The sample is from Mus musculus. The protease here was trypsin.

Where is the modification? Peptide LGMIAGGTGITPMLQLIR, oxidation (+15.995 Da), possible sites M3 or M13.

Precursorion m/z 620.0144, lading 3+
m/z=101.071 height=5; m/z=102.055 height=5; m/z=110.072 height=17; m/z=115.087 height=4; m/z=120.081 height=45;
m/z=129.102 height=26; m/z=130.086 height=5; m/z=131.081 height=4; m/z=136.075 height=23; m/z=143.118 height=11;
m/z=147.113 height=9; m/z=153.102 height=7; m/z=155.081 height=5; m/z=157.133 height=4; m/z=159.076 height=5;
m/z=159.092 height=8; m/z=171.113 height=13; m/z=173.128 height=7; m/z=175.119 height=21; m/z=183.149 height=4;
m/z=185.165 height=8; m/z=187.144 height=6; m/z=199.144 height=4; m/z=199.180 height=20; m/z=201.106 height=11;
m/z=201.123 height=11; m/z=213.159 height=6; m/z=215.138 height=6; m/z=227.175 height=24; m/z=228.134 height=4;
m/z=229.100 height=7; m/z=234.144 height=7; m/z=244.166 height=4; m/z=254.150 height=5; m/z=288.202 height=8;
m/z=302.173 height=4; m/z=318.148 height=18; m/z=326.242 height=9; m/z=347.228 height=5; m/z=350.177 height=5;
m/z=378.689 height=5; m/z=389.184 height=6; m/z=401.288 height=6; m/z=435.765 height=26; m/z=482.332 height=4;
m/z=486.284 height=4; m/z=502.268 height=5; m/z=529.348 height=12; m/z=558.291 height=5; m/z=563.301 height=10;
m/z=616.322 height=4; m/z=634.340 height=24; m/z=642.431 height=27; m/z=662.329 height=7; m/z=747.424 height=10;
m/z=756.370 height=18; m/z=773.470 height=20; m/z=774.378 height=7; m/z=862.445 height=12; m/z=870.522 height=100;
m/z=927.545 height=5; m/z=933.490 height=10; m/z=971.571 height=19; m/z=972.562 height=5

Looking at y7 2+ at 435.765, y6 at 773.470 and y7 at 870.522, the match is with M3, not with M13. The modification lies on M3, hence LGM[Oxidation]IAGGTGITPMLQLIR.

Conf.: very high, 99%
Labelled peaks: 101.07 [imm. Q], 131.08 [int. GT-CO], 143.12 [a2], 153.10 [b2-H2O], 159.08 [int. GT], 171.11 [b2], 175.12 [y1], 187.14 [int. IT-CO], 199.18 [int. LI-CO], 201.11 [int. PM-CO], 215.14 [int. IT], 227.18 [int. LI], 229.10 [int. PM], 254.15 [b3-CH4SO], 288.20 [y2], 318.15 [b3], 389.18 [int. GM[Oxidation]IA], 401.29 [y3], 435.77 [y7 2+], 486.28 [y8 2+], 502.27 [b5], 529.35 [y4], 642.43 [y5], 756.37 [b9-H2O], 773.47 [y6], 774.38 [b9], 870.52 [y7], 971.57 [y8]